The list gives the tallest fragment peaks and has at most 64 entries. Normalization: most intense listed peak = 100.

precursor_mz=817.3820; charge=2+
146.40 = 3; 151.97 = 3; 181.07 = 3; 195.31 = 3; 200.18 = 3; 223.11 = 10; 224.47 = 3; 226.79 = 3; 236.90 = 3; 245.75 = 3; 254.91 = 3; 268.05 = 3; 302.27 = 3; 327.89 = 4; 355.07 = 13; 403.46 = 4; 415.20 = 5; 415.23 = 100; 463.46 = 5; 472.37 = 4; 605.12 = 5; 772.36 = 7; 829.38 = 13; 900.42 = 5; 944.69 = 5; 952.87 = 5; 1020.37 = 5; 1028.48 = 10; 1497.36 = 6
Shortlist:
1. SYLGGGAGAAGGGGADPGNK	90%
Chemical formula: C67H104N22O26; Error: +0.1 ppm; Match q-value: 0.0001; Source protein: Transcriptional repressor protein YY1 (Yy1, Q00899); Taxon: Mus musculus; Residues the ladder does not order: S1-A7, G8-A9, G12-D16, P17-K20
Labelled peaks: 415.23 -> y4, 772.36 -> y9, 829.38 -> y10, 415.20 -> y10^2, 900.42 -> y11, 1028.48 -> y13, 223.11 -> a2

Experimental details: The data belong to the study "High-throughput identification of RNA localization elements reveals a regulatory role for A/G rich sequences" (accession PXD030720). Organism: Mus musculus. Digestion enzyme: trypsin. Spectra were acquired on Q Exactive HF. Where isotope peaks gave a fragment's charge, it was converted to its singly charged m/z.